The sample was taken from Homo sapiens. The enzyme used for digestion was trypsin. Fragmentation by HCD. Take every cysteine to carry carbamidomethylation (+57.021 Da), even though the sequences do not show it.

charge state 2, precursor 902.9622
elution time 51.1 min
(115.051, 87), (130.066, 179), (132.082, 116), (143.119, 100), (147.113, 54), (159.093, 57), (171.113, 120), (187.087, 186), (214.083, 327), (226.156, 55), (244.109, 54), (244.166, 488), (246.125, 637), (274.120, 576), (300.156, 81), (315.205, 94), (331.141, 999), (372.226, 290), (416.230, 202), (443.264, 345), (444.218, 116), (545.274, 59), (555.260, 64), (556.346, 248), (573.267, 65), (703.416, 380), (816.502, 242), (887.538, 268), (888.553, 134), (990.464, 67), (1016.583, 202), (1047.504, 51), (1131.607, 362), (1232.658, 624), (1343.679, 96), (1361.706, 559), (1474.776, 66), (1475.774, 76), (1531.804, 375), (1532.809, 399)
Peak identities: 147.113 is y1 +K, 244.166 is y2 +P, 315.205 is y3 +A, 372.226 is y4 +G, 443.264 is y5 +A, 556.346 is y6 +L, 703.416 is y7 +F, 816.502 is y8 +L, 887.538 is y9 +A, 1016.583 is y10 +E, 1131.607 is y11 +D, 1232.658 is y12 +T, 1361.706 is y13 +E, 1474.776 is y14 +L, 1531.804 is y15 +G, 274.120 is b2 +SW, 331.141 is b3 +G, 573.267 is b5 +LE, 226.156 is y2-H2O, 1343.679 is y13-H2O, 555.260 is b5-H2O, 246.125 is a2, 545.274 is a5, 143.119 is int(GL-CO), 171.113 is int(GL), 244.109 is int(WG), 300.156 is int(GLE), 159.093 is imm W, 1475.774 is y14 13C, 1532.809 is y15 13C
Sequences that fit:
1. SWGLETDEALFLAGAPK - confident
PTMs: none
Monoisotopic mass: 1803.9043 Da
Share of listed intensity explained: 85%
Backbone bonds with an ion: 15 of 16
From protein: Cytosolic 5'-nucleotidase 1A (NT5C1A, Q9BXI3)
Species: Homo sapiens